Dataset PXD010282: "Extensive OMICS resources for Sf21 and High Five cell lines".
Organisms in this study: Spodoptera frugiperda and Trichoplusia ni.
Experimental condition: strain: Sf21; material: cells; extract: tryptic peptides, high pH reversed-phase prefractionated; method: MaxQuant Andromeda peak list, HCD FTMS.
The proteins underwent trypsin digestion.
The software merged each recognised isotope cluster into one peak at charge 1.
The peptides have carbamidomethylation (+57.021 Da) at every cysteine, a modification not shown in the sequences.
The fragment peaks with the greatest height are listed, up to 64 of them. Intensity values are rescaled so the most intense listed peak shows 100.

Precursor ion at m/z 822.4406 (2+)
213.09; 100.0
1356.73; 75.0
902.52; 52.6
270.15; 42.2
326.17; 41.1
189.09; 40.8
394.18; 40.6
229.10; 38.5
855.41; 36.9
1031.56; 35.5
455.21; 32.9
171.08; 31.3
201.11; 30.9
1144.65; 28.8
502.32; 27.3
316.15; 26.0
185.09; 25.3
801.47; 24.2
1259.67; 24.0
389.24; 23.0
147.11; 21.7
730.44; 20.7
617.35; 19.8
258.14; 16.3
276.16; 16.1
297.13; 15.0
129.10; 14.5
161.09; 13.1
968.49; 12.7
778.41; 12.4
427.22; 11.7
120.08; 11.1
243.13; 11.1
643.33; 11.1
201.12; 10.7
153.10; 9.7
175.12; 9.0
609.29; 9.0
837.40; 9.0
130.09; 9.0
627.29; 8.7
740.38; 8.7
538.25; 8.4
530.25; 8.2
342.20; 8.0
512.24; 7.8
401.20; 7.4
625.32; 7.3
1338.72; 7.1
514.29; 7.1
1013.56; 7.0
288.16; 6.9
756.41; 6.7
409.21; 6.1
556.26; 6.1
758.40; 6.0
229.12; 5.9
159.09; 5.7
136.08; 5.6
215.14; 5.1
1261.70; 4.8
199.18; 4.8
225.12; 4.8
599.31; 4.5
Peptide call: TSVPDLETALDILEK - 99%
PTMs: none
Elemental formula: C72H122N16O27
Error: +0.1 ppm
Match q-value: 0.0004
Protein match: SFRICE_000195 (LOC118281907, A0A2H1VZG8)
Residues: 731-745
Species: Spodoptera frugiperda
Order taken from the database: T1-S2
Identified fragments:
213.09  int PD
1356.73  y12
902.52  y8
270.15  b3-H2O
326.17  int PDL
189.09  b2
1031.56  y9
455.21  int PDLE
171.08  b2-H2O
1144.65  y10
502.32  y4
185.09  int PD-CO
801.47  y7
1259.67  y11
389.24  y3
147.11  y1
730.44  y6
617.35  y5
258.14  y2-H2O
276.16  y2
129.10  y1-H2O
161.09  a2
243.13  int LE
201.12  int DL-CO
130.09  y1-NH3
342.20  int LDI
401.20  int TALD
1338.72  y12-H2O
1013.56  y9-H2O
288.16  b3
556.26  int PDLET
229.12  int DL
215.14  int LE-CO
225.12  int LE-H2O